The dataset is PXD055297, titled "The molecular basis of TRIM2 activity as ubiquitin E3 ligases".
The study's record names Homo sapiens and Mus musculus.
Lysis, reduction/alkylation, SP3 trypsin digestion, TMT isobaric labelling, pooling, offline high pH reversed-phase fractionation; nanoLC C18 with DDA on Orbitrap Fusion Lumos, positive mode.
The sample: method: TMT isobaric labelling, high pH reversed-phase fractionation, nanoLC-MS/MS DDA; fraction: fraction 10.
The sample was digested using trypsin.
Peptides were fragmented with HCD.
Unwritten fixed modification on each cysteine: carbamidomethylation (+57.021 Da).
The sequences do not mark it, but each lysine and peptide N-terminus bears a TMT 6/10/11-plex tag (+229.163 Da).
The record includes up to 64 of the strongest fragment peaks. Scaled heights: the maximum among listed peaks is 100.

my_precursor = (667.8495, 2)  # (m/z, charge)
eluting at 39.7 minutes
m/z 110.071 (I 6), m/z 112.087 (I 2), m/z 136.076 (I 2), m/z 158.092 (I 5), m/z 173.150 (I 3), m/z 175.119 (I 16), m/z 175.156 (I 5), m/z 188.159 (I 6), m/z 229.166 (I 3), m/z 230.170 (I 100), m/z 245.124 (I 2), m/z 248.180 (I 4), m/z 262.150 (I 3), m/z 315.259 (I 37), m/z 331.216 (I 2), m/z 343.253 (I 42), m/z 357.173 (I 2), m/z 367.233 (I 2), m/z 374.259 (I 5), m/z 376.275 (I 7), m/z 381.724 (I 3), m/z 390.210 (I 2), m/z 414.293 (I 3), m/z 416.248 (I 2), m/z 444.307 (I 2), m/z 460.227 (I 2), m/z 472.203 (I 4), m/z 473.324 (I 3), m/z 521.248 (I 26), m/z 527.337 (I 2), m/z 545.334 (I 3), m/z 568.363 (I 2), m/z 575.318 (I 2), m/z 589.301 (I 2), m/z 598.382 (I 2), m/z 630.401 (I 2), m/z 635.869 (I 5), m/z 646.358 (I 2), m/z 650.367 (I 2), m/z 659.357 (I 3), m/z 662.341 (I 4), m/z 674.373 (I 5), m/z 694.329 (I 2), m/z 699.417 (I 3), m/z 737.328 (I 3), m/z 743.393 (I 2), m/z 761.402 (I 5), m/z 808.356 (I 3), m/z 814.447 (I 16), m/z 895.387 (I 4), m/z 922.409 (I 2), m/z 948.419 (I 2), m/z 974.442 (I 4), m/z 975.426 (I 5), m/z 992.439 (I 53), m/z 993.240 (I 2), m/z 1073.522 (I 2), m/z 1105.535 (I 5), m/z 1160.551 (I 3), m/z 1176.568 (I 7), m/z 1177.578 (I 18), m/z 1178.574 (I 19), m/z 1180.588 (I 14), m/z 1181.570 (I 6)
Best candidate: LPSATDMQSR
Match confidence: confident, 99%
Monoisotopic mass: 1333.6863 Da; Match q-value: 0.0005; Taxon: Mus musculus; Neutral mass: 1333.684 Da; Residues whose order the peaks leave open: none
Peaks accounted for: whole tag = 230.170, y9 = 992.439, b1 = 343.253, a1 = 315.259, y4 = 521.248, y1 = 175.119, b6 = 814.447, y1-NH3 = 158.092, y9-NH3 = 975.426, internal PSATD = 472.203, y8 = 895.387, y9-H2O = 974.442, y7 = 808.356, y6 = 737.328, b5 = 699.417, y2 = 262.150, b4 = 598.382, b3 = 527.337, immonium R-NH3 = 112.087, y2-NH3 = 245.124, internal PSAT = 357.173, y3 = 390.210